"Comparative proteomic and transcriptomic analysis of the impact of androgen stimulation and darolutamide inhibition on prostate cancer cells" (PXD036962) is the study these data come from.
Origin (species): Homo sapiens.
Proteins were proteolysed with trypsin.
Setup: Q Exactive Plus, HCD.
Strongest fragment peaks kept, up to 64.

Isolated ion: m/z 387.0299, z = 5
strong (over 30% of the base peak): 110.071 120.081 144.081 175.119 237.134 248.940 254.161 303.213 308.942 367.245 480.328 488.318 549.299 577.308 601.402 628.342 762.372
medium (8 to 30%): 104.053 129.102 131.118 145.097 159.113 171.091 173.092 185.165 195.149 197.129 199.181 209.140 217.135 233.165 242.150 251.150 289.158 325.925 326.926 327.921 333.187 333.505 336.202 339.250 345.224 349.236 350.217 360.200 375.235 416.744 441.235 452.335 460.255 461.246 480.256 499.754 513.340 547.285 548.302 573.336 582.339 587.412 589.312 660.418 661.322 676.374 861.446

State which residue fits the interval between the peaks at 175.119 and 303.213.
It works out to 128.094, which fits lysine (K) (residue mass 128.095).

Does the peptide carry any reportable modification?
No, none.

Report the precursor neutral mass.
With 1.00728 as the proton mass, (m/z − 1.00728) × 5 = 1930.113 Da.

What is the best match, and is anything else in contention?
RPLILQLVHVSQEDKR, 99%

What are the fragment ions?
110.071 -> imm. H | 175.119 -> y1 | 237.134 -> b2-NH3 | 254.161 -> b2 | 303.213 -> y2 | 333.505 -> y8^3 | 336.202 -> VHV internal | 339.250 -> a3 | 349.236 -> b3-H2O | 350.217 -> b3-NH3 | 367.245 -> b3 | 452.335 -> a4 | 480.328 -> b4 | 499.754 -> y8^2 | 547.285 -> y4 | 762.372 -> y6 | 861.446 -> y7

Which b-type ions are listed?
b2, b3 and b4.

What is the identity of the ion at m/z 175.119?
m/z 175.119 corresponds to y1, i.e. the last residue (R), charge 1+.

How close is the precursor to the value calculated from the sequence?
Calculation gives m/z 387.0295, hence an error of +1.0 ppm.